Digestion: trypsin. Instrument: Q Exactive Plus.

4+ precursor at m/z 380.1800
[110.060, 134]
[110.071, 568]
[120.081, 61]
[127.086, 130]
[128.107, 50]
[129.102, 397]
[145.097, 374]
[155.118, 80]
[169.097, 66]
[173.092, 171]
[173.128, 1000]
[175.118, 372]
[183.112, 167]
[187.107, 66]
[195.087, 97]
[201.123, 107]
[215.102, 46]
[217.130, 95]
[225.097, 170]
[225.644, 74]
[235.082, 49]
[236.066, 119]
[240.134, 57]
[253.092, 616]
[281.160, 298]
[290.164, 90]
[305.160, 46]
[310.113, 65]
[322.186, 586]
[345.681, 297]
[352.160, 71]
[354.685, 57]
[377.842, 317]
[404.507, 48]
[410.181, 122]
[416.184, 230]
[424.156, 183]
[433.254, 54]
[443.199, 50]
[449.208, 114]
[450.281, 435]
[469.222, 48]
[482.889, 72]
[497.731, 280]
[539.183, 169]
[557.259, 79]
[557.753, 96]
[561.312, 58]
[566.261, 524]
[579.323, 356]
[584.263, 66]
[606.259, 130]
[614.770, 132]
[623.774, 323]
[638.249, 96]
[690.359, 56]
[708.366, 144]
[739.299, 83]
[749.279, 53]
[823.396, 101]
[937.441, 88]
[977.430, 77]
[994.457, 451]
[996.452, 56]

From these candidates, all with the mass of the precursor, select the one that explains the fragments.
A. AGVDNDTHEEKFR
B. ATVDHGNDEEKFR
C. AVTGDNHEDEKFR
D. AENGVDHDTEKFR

Selected: B, ATVDHGNDEEKFR.

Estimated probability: 99%
Interpreted peaks: 110.071 -> immonium H; 120.081 -> immonium F; 145.097 -> a2; 173.092 -> b2; 173.128 -> internal-TV-CO; 175.118 -> y1; 183.112 -> internal-TV-H2O; 187.107 -> internal-VD-CO; 195.087 -> internal-HG; 201.123 -> internal-TV; 215.102 -> internal-VD; 217.130 -> y3-NH3++; 225.097 -> internal-DH-CO; 225.644 -> y3++; 253.092 -> internal-DH; 281.160 -> y4-H2O++; 290.164 -> y4++; 305.160 -> y2-NH3; 310.113 -> internal-DHG; 322.186 -> y2; 345.681 -> y5-H2O++; 352.160 -> internal-VDH; 354.685 -> y5++; 377.842 -> y9+++; 416.184 -> y10+++; 424.156 -> internal-DHGN; 433.254 -> y3-NH3; 449.208 -> y11+++; 450.281 -> y3; 469.222 -> y7++; 482.889 -> y12+++; 497.731 -> y8++; 557.259 -> y9-H2O++; 557.753 -> y9-NH3++; 561.312 -> y4-H2O; 566.261 -> y9++; 579.323 -> y4; 614.770 -> y10-H2O++; 623.774 -> y10++; 690.359 -> y5-H2O; 708.366 -> y5; 823.396 -> y6; 937.441 -> y7; 977.430 -> y8-NH3; 994.457 -> y8